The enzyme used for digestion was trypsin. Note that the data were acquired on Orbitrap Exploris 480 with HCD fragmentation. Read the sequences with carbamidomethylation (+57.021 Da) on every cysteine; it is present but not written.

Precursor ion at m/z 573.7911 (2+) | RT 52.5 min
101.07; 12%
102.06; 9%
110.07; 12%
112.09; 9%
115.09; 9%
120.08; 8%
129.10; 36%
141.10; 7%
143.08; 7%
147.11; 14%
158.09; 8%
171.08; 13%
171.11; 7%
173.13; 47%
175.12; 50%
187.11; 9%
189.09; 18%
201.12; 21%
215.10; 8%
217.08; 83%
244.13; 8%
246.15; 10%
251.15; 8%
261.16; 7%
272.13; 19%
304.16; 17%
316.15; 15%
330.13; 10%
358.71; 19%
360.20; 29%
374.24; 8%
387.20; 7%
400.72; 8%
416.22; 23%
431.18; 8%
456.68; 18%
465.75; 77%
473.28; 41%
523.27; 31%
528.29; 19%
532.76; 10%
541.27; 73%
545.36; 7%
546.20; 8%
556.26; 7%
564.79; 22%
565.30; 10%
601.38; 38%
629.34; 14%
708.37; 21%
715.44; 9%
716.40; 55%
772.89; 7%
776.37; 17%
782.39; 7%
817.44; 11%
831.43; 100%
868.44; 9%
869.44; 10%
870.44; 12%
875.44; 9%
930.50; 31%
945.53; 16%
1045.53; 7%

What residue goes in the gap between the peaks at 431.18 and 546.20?
Gap 115.02: aspartate (D), residue mass 115.03.

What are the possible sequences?
TDVDDKINAR
Chance of being right: 99%

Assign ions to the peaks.
831.43 is y7 | 217.08 is b2 | 465.75 is y8 2+ | 716.40 is y6 | 175.12 is y1 | 473.28 is y4 | 601.38 is y5 | 930.50 is y8 | 523.27 is y9 2+ | 360.20 is y3 | 416.22 is y7 2+ | 564.79 is parent-H2O 2+ | 358.71 is y6 2+ | 189.09 is a2 | 316.15 is b3 | 246.15 is y2 | 330.13 is internal DVD | 112.09 is imm. R-NH3 | 187.11 is internal DV-CO | 215.10 is internal DV | 546.20 is b5 | 158.09 is y1-NH3 | 431.18 is b4 | 244.13 is internal DK | 1045.53 is y9

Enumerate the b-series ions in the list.
b2, b3, b4 and b5.

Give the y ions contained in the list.
y1, y2, y3, y4, y5, y6, y7, y8 and y9.

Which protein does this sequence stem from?
Cysteine--tRNA ligase (cysS, Q1MJ22, Rhizobium johnstonii), residues 75 to 84; number of other genes with the same peptide: 1.